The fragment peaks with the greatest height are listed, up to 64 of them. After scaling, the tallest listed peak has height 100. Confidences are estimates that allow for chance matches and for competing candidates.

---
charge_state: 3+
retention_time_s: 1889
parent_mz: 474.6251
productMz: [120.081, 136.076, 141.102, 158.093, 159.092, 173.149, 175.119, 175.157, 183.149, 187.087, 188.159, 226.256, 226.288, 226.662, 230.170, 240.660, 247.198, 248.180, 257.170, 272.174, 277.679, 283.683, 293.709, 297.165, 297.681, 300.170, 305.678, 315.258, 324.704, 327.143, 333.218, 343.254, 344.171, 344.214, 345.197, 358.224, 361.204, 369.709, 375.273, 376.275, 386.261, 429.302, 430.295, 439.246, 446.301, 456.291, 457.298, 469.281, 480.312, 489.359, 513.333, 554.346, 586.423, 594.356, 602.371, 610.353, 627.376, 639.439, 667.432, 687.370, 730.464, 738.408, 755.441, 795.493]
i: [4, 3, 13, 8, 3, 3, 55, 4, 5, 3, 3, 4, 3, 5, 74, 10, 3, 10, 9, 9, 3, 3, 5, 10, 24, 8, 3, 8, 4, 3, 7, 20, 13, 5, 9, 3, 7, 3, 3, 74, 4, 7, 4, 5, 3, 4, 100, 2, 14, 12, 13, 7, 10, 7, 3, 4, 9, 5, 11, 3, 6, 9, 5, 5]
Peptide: (+229.16)-LNPLQNHK(+229.16)
Assignment confidence: 99%
PTMs: a TMT 6/10/11-plex tag on the N-terminus and a TMT 6/10/11-plex tag on K8
Chemical formula: C58[13C]8H110N16[15N]2O16
Mass error: -1.5 ppm
Bonds covered: 7 of 7
Taxon: Homo sapiens
Precursor neutral mass: 1420.853 Da
Fragment ions: {"whole tag": 230.170, "y2^2+": 257.170, "y3-17^2+": 305.678, "a1": 315.258, "b1": 343.254, "y4-17^2+": 369.709, "y1": 376.275, "a2": 429.302, "b2": 457.298, "y2": 513.333, "b3": 554.346, "y3-17": 610.353, "y3": 627.376, "a4": 639.439, "b4": 667.432, "y4-17": 738.408, "y4": 755.441, "b5": 795.493}

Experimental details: Sampled organism(s): Homo sapiens. Recorded for this sample: strain: SaOS-2; material: osteosarcoma cells; tmt mix: MST4 overexpression and empty vector control, three replicates each. Proteolysis: trypsin. MS/MS on Orbitrap Fusion, fragmentation by HCD.